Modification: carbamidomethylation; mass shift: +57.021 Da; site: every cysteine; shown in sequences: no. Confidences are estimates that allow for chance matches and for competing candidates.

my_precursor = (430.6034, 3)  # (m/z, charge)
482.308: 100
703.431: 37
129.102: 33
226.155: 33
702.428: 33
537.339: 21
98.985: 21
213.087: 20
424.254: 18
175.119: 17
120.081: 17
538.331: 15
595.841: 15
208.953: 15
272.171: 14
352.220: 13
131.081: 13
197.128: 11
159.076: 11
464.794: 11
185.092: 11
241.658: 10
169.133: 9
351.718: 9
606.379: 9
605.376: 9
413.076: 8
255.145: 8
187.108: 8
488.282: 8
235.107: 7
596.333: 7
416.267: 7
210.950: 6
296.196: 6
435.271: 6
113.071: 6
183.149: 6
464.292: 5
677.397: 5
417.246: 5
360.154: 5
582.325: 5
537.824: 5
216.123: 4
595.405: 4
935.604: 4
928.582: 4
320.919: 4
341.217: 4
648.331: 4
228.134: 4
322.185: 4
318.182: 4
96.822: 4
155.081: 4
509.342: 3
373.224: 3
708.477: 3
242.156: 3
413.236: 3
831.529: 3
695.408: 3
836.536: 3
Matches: {"GTPVVQLLPIPR": "confident, 99%"}
Mods: none | Calculated monoisotopic mass: 1288.7867 Da | Intensity explained: 35% | Precursor neutral mass: 1288.788 Da | Residues the ladder does not order: G1-T2, P3-V4, P9-I10
Identified fragments:
ion	m/z
a2	131.081
b2	159.076
y1	175.119
a3	228.134
y4(2+)	241.658
y2-17	255.145
y2	272.171
internal PVV	296.196
internal VQL	341.217
internal PVVQ	424.254
y4	482.308
internal PVVQL	537.339
b6	582.325
b7-18	677.397
b7	695.408
y6	708.477
y7	836.536
y8	935.604

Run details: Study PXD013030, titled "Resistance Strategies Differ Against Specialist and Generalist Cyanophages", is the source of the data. Recorded for this sample: organism: Synechococcus; treatment: uninfected. Protein digestion was performed with trypsin. Run on Q Exactive, fragmented with HCD.